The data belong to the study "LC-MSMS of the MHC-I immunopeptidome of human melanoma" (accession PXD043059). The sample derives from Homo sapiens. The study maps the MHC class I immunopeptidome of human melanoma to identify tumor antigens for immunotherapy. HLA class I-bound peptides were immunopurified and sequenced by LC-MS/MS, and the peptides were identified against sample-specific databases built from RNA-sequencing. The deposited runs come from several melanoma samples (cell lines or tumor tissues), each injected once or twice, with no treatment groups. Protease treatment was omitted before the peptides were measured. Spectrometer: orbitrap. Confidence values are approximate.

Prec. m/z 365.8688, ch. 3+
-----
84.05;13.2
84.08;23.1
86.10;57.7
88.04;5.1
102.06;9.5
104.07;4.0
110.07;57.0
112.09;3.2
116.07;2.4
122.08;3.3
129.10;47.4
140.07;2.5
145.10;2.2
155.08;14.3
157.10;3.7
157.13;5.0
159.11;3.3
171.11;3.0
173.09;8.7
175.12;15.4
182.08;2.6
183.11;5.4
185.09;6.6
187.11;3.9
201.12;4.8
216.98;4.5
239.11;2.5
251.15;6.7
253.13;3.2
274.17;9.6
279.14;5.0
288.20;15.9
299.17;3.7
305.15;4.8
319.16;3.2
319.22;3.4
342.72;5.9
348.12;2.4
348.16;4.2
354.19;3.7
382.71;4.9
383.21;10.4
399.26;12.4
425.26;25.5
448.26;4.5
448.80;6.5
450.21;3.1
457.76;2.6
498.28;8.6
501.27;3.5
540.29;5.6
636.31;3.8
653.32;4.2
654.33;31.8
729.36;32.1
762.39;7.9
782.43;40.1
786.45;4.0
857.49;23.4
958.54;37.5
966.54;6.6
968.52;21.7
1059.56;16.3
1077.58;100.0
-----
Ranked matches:
#1 EAIKNDHLR (0.99)
Modifications: none; Molecular formula: C46H78N16O15; Theoretical neutral mass: 1094.5833 Da; Mass error: +1.2 ppm; Cleavages seen: 8 of 8; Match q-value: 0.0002; From protein: Intraflagellar transport protein 88 homolog (IFT88, Q13099); Location: 357-365; Residues the ladder does not order: none
Ion assignments:
-----
84.05;13.2 <E-H2O immonium>
84.08;23.1 <K-NH3 immonium>
86.10;57.7 <L/I immonium>
88.04;5.1 <D immonium>
102.06;9.5 <a(1)>
104.07;4.0 <?>
110.07;57.0 <H immonium>
112.09;3.2 <R-NH3 immonium>
116.07;2.4 <?>
122.08;3.3 <?>
129.10;47.4 <?>
140.07;2.5 <?>
145.10;2.2 <?>
155.08;14.3 <?>
157.10;3.7 <?>
157.13;5.0 <?>
159.11;3.3 <?>
171.11;3.0 <?>
173.09;8.7 <a(2)>
175.12;15.4 <y(1)>
182.08;2.6 <?>
183.11;5.4 <?>
185.09;6.6 <?>
187.11;3.9 <?>
201.12;4.8 <?>
216.98;4.5 <?>
239.11;2.5 <?>
251.15;6.7 <?>
253.13;3.2 <?>
274.17;9.6 <?>
279.14;5.0 <?>
288.20;15.9 <y(2)>
299.17;3.7 <y(7)+++>
305.15;4.8 <?>
319.16;3.2 <y(5)-NH3++>
319.22;3.4 <?>
342.72;5.9 <?>
348.12;2.4 <?>
348.16;4.2 <?>
354.19;3.7 <?>
382.71;4.9 <y(6)-H2O++>
383.21;10.4 <y(6)-NH3++>
399.26;12.4 <?>
425.26;25.5 <y(3)>
448.26;4.5 <y(7)++>
448.80;6.5 <?>
450.21;3.1 <?>
457.76;2.6 <?>
498.28;8.6 <?>
501.27;3.5 <?>
540.29;5.6 <y(4)>
636.31;3.8 <?>
653.32;4.2 <b(6)-H2O>
654.33;31.8 <y(5)>
729.36;32.1 <?>
762.39;7.9 <?>
782.43;40.1 <y(6)>
786.45;4.0 <?>
857.49;23.4 <?>
958.54;37.5 <?>
966.54;6.6 <y(8)>
968.52;21.7 <?>
1059.56;16.3 <?>
1077.58;100.0 <?>
-----